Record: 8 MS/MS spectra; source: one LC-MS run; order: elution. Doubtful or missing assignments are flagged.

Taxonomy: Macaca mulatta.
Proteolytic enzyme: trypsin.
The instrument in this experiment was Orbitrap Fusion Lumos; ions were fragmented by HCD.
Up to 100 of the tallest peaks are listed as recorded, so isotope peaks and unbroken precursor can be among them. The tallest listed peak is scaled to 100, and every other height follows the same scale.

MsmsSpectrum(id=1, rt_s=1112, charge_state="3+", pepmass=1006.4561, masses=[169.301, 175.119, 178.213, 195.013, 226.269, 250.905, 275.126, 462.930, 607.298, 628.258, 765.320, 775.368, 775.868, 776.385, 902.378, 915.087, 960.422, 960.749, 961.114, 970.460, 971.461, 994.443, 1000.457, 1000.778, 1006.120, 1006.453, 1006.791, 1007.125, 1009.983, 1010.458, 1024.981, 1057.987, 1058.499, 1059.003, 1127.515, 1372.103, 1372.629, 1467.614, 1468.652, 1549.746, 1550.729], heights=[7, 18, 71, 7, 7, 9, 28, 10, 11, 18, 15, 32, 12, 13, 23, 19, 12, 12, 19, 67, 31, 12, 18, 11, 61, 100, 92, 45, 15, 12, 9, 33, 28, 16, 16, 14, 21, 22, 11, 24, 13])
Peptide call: HHSHEHHPHGHHPHAHHPHEHGTHR as its M+1 isotope
Confidence: probable, 90%
Fragment ions:
175.119: y1
970.460: y8
1549.746: y13
775.368: y13++
1057.987: y18++
275.126: b2
628.258: b5
765.320: b6
902.378: b7
1467.614: b12
1000.457: parent-NH3+++
1006.120: parent+++
775.868: y13++ M+1
971.461: y8 M+1
1006.453: parent+++ M+1
1006.791: parent+++ M+2
1007.125: parent+++ M+3

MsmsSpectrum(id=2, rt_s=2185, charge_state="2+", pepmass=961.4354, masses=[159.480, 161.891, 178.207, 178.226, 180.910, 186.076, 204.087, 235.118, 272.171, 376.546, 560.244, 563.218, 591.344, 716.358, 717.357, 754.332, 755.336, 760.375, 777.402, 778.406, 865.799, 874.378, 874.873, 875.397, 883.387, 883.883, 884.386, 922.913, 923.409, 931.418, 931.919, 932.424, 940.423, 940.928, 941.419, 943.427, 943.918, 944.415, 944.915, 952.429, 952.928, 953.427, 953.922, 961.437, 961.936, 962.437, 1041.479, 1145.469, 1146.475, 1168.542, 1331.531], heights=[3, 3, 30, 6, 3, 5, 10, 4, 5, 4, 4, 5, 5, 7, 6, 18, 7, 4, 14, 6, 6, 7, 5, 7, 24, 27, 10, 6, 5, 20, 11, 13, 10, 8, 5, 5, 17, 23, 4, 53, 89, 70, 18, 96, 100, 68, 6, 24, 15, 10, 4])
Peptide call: C[Carbamidomethyl]PRPQDFEN[Deamidated]GEYRPR
Confidence: probable, 85%
Precursor error: +1.3 ppm
Fragment ions:
272.171: y2
591.344: y4
777.402: y6
1168.542: y9
754.332: b6
1145.469: b9
1331.531: b11
874.378: b14++
760.375: y6-NH3
875.397: y7-NH3
883.387: b7-H2O
952.429: parent-H2O++
952.928: parent-NH3++
961.437: parent++
755.336: b6 M+1
778.406: y6 M+1
874.873: b14++ M+1
884.386: b7-H2O M+1
953.427: parent-NH3++ M+1
953.922: parent-NH3++ M+2
961.936: parent++ M+1
962.437: parent++ M+2
1146.475: b9 M+1

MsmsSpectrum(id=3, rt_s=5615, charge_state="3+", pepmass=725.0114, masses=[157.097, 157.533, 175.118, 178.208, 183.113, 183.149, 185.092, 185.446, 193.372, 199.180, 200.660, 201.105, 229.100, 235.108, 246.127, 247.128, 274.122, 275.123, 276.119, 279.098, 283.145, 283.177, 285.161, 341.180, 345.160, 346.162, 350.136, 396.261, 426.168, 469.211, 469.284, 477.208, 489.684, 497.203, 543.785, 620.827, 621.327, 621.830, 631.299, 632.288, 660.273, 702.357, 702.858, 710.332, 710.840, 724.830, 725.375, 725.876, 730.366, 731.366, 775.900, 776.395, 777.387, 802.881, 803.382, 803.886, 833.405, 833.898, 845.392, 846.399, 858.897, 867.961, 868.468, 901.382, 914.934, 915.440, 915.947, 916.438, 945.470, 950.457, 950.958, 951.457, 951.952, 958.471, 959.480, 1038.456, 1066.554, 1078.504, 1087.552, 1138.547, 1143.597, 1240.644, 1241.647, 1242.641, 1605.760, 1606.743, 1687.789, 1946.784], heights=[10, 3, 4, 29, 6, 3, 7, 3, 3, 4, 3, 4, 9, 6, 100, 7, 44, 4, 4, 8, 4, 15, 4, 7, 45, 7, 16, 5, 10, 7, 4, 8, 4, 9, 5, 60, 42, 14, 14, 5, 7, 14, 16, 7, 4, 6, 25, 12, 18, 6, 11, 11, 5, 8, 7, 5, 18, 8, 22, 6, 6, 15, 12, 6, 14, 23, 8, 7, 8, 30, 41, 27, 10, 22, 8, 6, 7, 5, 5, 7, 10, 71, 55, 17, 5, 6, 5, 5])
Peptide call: C[Carbamidomethyl]LAYDFYPGKIDVHW[Dioxidation]TR
Confidence: probable, 85%
Precursor error: +1.2 ppm
Fragment ions:
175.118: y1
631.299: y4
730.366: y5
845.392: y6
958.471: y7
543.785: y8++
1143.597: y9
1240.644: y10
620.827: y10++
702.357: y11++
775.900: y12++
833.405: y13++
914.934: y14++
950.457: y15++
274.122: b2
345.160: b3
477.208: y3-NH3
246.127: a2
235.108: internal AY
279.098: internal YD
283.177: internal PGK
350.136: internal AYD
396.261: internal PGKI
426.168: internal YDF
497.203: internal AYDF
247.128: a2 M+1
275.123: b2 M+1
346.162: b3 M+1
621.327: y10++ M+1
621.830: y10++ M+2
702.858: y11++ M+1
731.366: y5 M+1
776.395: y12++ M+1
846.399: y6 M+1
915.440: y14++ M+1
915.947: y14++ M+2
950.958: y15++ M+1
951.457: y15++ M+2
951.952: y15++ M+3
959.480: y7 M+1
1241.647: y10 M+1
1242.641: y10 M+2

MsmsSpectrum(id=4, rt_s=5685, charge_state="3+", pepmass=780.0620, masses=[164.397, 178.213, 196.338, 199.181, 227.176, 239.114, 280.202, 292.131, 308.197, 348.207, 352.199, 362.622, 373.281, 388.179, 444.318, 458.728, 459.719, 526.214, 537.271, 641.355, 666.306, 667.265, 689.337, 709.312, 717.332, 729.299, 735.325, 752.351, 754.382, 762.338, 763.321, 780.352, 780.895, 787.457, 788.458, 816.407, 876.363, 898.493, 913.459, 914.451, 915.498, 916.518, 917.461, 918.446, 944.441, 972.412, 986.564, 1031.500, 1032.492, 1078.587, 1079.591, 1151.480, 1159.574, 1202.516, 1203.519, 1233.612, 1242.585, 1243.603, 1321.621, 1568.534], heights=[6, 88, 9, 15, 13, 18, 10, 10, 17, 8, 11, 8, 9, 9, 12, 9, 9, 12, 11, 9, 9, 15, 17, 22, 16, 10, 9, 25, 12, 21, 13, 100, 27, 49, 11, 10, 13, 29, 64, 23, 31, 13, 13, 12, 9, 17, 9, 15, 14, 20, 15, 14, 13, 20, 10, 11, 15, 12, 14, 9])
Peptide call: IIFHENYNAGTYQN[Deamidated]DIALIK
Confidence: probable, 95%
Precursor error: +0.0 ppm
Fragment ions:
373.281: y3
444.318: y4
787.457: y7
915.498: y8
1078.587: y9
914.451: y16++
227.176: b2
754.382: b6
917.461: b7
1031.500: b8
1159.574: b10
898.493: y8-NH3
1242.585: b11-H2O
199.181: a2
788.458: y7 M+1
1079.591: y9 M+1

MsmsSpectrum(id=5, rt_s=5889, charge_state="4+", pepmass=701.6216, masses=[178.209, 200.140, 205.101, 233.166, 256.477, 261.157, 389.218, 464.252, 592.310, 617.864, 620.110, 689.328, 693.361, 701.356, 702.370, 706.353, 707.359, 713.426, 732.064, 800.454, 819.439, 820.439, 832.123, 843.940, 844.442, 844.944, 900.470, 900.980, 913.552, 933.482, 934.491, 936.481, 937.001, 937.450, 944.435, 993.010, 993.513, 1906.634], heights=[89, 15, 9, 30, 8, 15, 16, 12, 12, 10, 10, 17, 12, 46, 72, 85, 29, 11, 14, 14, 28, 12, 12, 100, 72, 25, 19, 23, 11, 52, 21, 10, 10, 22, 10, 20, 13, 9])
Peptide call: LFGAKPVSLTGKQEDDLANINQW[Dioxidation]VK
Confidence: probable, 85%
Precursor error: +0.7 ppm
Fragment ions:
464.252: y3
592.310: y4
706.353: y5
819.439: y6
933.482: y7
261.157: b2
389.218: b4
713.426: b7
800.454: b8
913.552: b9
843.940: b16++
900.470: b17++
993.010: b19++
689.328: y5-NH3
937.450: y16-NH3++
233.166: a2
200.140: internal AK
707.359: y5 M+1
820.439: y6 M+1
844.442: b16++ M+1
844.944: b16++ M+2
934.491: y7 M+1
993.513: b19++ M+1

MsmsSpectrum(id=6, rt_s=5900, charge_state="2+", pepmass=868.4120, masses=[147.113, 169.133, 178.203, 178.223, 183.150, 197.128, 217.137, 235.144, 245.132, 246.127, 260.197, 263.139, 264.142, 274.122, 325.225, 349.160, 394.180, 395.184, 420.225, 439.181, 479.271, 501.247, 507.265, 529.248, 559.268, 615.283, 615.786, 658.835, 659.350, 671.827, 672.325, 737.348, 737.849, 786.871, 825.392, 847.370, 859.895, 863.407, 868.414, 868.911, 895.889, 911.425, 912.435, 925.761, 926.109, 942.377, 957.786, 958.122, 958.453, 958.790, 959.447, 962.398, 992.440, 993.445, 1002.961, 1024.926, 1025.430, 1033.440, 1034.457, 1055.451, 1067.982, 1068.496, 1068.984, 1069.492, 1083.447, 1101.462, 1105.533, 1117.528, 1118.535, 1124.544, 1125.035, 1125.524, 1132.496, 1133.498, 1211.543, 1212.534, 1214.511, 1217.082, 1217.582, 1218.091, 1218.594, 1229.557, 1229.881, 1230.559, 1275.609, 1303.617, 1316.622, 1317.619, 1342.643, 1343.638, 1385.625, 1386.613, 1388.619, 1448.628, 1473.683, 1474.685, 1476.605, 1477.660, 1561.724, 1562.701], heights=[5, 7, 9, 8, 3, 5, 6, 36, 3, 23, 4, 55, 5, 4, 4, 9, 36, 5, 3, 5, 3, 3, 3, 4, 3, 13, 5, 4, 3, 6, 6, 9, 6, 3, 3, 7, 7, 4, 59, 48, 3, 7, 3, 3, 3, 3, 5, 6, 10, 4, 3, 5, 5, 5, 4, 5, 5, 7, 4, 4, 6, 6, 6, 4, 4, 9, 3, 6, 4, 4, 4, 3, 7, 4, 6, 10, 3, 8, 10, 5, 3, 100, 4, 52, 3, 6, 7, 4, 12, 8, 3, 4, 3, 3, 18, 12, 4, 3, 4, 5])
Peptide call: YVMLPVADQYNC[Carbamidomethyl]IK and a sodium ion in place of a proton (+21.982 Da), position not fixed by the fragments
Confidence: probable, 90%
Fragment ions:
147.113: y1
260.197: y2
420.225: y3
825.392: y6
962.398: y7
1033.440: y8
1132.496: y9
1229.557: y10
615.283: y10++
1342.643: y11
671.827: y11++
1473.683: y12
737.348: y12++
786.871: y13++
263.139: b2
394.180: b3
507.265: b4
911.425: b8
1476.605: b12
1211.543: y10-H2O
1212.534: y10-NH3
245.132: b2-H2O
235.144: a2
479.271: a4
1448.628: a12
859.895: parent-NH3++
868.414: parent++
169.133: internal PV-CO
197.128: internal PV
246.127: internal C[Carbamidomethyl]I-CO
274.122: internal C[Carbamidomethyl]I
264.142: b2 M+1
395.184: b3 M+1
615.786: y10++ M+1
672.325: y11++ M+1
737.849: y12++ M+1
868.911: parent++ M+1
912.435: b8 M+1
1133.498: y9 M+1
1230.559: y10 M+1
1343.638: y11 M+1
1474.685: y12 M+1

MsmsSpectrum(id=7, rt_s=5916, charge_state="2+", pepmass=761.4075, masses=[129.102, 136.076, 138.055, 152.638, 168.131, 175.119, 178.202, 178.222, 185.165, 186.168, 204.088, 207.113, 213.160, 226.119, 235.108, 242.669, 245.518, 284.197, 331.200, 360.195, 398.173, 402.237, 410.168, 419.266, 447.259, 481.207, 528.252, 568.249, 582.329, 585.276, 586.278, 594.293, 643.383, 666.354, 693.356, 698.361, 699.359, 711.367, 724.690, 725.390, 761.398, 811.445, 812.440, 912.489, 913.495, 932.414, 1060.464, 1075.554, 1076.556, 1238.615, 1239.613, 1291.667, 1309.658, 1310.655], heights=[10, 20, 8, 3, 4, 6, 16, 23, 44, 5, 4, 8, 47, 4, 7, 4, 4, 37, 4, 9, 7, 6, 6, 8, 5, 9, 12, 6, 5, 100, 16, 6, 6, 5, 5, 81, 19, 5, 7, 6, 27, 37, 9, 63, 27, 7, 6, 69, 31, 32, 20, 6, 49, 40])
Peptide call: LVAYYTLIGAN[Ammonia-loss]GQR
Confidence: possible, 60%
Other contenders: LVAYYTLIGANGQ[Ammonia-loss]R (unlikely, 10%)
Fragment ions for the first candidate:
175.119: y1
360.195: y3
528.252: y5
585.276: y6
698.361: y7
811.445: y8
912.489: y9
1075.554: y10
1238.615: y11
1309.658: y12
213.160: b2
284.197: b3
447.259: b4
711.367: b6
568.249: y6-NH3
693.356: b6-H2O
185.165: a2
419.266: a4
207.113: internal AY-CO
235.108: internal AY
398.173: internal AYY
136.076: imm(Y)
186.168: a2 M+1
586.278: y6 M+1
699.359: y7 M+1
913.495: y9 M+1
1076.556: y10 M+1
1239.613: y11 M+1
1310.655: y12 M+1

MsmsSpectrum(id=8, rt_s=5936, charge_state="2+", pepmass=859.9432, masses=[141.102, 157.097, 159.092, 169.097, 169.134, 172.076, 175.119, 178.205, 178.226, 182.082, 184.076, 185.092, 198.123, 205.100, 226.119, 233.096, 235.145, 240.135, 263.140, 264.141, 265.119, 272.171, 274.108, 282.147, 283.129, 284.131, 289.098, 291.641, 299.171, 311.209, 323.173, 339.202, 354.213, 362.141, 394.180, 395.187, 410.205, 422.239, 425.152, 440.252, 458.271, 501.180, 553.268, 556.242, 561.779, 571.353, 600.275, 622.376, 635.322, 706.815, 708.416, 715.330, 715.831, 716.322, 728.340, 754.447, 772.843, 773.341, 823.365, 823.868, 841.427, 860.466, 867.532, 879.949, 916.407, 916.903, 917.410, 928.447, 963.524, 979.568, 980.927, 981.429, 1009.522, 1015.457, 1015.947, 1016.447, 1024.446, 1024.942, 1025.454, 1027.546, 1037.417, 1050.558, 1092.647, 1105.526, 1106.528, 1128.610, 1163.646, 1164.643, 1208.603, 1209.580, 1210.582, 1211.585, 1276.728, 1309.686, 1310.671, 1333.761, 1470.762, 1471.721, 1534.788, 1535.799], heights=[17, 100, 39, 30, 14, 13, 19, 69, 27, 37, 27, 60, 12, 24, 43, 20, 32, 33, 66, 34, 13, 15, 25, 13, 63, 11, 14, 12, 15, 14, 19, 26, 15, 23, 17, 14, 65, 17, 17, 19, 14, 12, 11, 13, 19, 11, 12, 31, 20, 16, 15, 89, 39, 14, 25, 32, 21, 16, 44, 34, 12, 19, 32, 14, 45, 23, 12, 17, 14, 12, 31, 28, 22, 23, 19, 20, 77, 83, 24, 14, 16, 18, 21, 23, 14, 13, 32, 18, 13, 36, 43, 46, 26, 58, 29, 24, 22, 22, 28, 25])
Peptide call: SPPQPQKVTSLLGCTY
Confidence: confident, 99%
Precursor error: +0.5 ppm | Species: Macaca mulatta
Fragment ions:
182.082: y1
283.129: y2
556.242: y5
1309.686: y12
1534.788: y14
185.092: b2
282.147: b3
410.205: b4
635.322: b6
963.524: b9
1050.558: b10
1163.646: b11
1276.728: b12
1333.761: b13
265.119: y2-H2O
425.152: y4-H2O
157.097: a2
323.173: internal PPQ
354.213: internal PQK
284.131: y2 M+1
1164.643: b11 M+1
1535.799: y14 M+1